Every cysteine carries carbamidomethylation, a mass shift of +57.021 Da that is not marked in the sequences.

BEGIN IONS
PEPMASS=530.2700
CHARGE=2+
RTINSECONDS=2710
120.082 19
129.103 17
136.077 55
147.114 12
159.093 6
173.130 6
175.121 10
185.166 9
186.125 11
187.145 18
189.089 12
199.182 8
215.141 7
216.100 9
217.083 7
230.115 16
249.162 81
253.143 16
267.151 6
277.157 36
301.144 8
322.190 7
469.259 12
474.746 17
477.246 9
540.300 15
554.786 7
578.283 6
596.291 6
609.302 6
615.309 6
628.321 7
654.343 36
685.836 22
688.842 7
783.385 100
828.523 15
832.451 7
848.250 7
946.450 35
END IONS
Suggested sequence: LYENAFFR (prob. 0.99)
Modifications: none
Molecular formula: C51H70N12O13
Monoisotopic mass: 1058.5185 Da
Cleavages seen: 7 of 7
Measured neutral mass: 1058.525 Da
Fragment matches:
y1 175.121
y2 322.190
y3 469.259
y4 540.300
y5 654.343
y6 783.385
y7 946.450
b2 277.157
a2 249.162
immonium F 120.082
immonium Y 136.077

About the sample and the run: Species: Homo sapiens. Fragmentation type: HCD.